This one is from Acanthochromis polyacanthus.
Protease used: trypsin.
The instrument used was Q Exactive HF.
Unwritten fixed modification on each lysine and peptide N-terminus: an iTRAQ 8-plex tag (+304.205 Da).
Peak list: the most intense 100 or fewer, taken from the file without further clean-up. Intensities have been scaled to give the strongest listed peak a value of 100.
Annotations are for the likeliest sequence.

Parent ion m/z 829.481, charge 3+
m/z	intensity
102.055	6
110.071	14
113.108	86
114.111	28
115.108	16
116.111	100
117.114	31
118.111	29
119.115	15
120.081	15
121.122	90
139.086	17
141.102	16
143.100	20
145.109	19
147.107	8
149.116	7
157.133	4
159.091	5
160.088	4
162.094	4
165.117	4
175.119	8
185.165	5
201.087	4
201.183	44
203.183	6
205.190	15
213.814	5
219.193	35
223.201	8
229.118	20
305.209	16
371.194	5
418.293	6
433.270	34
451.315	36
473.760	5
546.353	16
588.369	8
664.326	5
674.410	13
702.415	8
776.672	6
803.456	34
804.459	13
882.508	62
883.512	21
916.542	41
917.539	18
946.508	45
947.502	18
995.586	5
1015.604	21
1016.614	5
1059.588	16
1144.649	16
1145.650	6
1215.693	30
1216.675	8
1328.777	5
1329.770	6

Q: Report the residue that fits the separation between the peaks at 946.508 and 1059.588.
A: Difference 113.080, in line with leucine or isoleucine (L/I) (residue mass 113.084).

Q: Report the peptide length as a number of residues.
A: 16 residues long.

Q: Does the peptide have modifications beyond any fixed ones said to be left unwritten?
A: Yes. Modification(s): oxidation on M13.

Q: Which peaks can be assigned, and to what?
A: 451.315 [y_1], 588.369 [y_2], 702.415 [y_3], 946.508 [y_5], 473.760 [y_5(2+)], 1059.588 [y_6], 433.270 [b_1], 546.353 [b_2], 674.410 [b_3], 803.456 [b_4], 916.542 [b_5], 1015.604 [b_6], 1144.649 [b_7], 1215.693 [b_8], 1328.777 [b_9], 882.508 [y_5-CH4SO], 995.586 [y_6-CH4SO], 201.087 [internal-EA], 229.118 [internal-VE], 371.194 [internal-IQE], 102.055 [imm E], 110.071 [imm H], 305.209 [tag ion], 113.108 [reporter], 114.111 [reporter], 115.108 [reporter], 116.111 [reporter], 117.114 [reporter], 118.111 [reporter], 119.115 [reporter], 121.122 [reporter], 804.459 [b_4+i], 883.512 [y_5-CH4SO+i], 917.539 [b_5+i], 1016.614 [b_6+i], 1145.650 [b_7+i], 1329.770 [b_9+i]

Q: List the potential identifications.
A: {"QIQELVEAIVLPM[Oxidation]NHK": "99%"}

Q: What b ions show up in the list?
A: b1, b2, b3, b4, b5, b6, b7, b8 and b9.

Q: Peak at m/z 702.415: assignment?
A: Peak m/z 702.415 -> y_3: the last 3 residues (NHK), charge 1+.

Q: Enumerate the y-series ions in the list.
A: y1, y2, y3, y5 and y6.